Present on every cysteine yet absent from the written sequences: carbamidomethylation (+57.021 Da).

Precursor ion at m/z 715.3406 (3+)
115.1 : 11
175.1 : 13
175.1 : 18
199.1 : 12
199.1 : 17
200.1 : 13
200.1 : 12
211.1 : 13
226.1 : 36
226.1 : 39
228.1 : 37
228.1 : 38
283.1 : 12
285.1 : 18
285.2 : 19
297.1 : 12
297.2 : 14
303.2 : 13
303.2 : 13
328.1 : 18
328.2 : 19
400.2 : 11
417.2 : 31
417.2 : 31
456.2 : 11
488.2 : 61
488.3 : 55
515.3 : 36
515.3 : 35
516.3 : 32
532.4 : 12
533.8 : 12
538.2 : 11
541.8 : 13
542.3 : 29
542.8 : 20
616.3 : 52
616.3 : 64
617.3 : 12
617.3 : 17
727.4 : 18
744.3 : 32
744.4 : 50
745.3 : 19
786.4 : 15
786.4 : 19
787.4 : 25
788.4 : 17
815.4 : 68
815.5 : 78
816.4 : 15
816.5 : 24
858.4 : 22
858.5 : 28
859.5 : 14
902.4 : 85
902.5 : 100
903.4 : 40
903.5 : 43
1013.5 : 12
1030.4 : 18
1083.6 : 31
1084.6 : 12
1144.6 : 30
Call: VQGAAQSAESANQSAQQANQR - 99%
Chemical formula: C83H138N32O35 | Mass error: -0.1 ppm | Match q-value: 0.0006 | Precursor neutral mass: 2143.000 Da
Fragment annotation: y8 902.5, y7 815.5, y5 616.3, y4 488.2, y6 744.4, y8 13C 903.4, b2 228.1, y3 417.2, y10 1144.6, a4 328.2, y6 13C 745.3, b3 285.2, y15-H2O^2 786.4, y1 175.1, y9 1030.4, y6-NH3 727.4, y7 13C 816.4, y2 303.2, b2-NH3 211.1, y5 13C 617.3, b10-H2O^2 456.2, y3-NH3 400.2, b6-NH3 538.2

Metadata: The digest was prepared with trypsin. Mass spectrometer: Orbitrap Fusion Lumos. Fragment m/z values are accurate only to about 0.5.